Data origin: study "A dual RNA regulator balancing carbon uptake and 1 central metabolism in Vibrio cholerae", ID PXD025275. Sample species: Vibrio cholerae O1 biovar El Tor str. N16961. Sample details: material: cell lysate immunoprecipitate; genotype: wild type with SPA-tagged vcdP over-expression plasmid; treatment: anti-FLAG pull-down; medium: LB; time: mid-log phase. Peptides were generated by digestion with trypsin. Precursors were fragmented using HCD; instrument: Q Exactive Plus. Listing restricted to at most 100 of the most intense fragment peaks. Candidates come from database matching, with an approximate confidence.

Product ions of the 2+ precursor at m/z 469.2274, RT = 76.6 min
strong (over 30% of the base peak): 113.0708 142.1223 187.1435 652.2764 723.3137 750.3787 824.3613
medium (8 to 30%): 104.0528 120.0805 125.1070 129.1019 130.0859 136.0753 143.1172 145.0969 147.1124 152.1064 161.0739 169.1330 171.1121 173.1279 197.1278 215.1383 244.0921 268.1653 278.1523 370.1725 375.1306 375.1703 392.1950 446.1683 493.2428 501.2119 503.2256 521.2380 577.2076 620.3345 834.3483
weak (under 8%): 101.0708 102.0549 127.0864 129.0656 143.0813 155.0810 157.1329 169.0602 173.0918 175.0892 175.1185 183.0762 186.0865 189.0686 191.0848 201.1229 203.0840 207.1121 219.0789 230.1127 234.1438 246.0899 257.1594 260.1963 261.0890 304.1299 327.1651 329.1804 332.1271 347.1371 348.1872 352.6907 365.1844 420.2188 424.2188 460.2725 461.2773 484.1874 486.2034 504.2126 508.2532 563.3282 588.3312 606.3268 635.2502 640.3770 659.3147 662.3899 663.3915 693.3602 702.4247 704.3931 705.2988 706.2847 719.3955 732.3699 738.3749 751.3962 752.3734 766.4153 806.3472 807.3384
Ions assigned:
m/z 147.1124: y1
m/z 278.1523: y2
m/z 392.1950: y3
m/z 521.2380: y4
m/z 652.2764: y5
m/z 723.3137: y6
m/z 824.3613: y7
m/z 215.1383: b2
m/z 129.1019: y1-H2O
m/z 130.0859: y1-NH3
m/z 375.1703: y3-NH3
m/z 503.2256: y4-H2O
m/z 504.2126: y4-NH3
m/z 635.2502: y5-NH3
m/z 705.2988: y6-H2O
m/z 706.2847: y6-NH3
m/z 806.3472: y7-H2O
m/z 807.3384: y7-NH3
m/z 197.1278: b2-H2O
m/z 268.1653: b3-H2O
m/z 187.1435: a2
m/z 145.0969: int(TA-CO)
m/z 155.0810: int(TA-H2O)
m/z 173.0918: int(TA)
m/z 175.0892: int(AM-CO)
m/z 203.0840: int(AM)
m/z 244.0921: int(EN)
m/z 246.0899: int(NM)
m/z 261.0890: int(ME)
m/z 304.1299: int(TAM)
m/z 332.1271: int(AME)
m/z 375.1306: int(MEN)
m/z 446.1683: int(AMEN)
m/z 102.0549: imm E
m/z 104.0528: imm M
Possible identities:
1. LTAMENMK	99%
Monoisotopic mass: 936.4409 Da; Intensity explained: 53%; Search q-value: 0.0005; Taxon: Vibrio cholerae; Precursor neutral mass: 936.440 Da; Order not fixed by the main ion series: none